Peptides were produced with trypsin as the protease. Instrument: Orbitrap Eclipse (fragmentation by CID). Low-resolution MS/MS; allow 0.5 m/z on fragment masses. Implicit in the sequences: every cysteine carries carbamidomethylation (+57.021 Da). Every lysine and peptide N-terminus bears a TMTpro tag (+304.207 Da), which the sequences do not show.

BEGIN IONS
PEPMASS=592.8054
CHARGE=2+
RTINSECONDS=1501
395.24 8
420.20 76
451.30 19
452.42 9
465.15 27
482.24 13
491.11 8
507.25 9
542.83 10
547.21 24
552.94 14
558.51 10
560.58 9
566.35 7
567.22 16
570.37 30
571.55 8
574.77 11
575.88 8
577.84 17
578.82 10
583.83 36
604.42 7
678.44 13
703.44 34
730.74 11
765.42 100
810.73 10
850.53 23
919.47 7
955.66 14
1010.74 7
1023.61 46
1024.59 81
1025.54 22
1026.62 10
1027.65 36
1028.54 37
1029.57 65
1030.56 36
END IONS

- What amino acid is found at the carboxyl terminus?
  Arginine (R)

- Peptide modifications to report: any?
  The answer is no.

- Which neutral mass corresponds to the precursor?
  1183.596 Da, which is the difference m/z − 1.00728 multiplied by 2.

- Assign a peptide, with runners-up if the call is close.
  DSPVFCR
Est. probability: 99%
Runners-up: none in contention

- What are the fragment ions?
  b1 = 420.20; y3-NH3 = 465.15; y3 = 482.24; b2 = 507.25; precursor-H2O²⁺ = 583.83; b3 = 604.42; y5 = 678.44; b4 = 703.44; y6 = 765.42; b5 = 850.53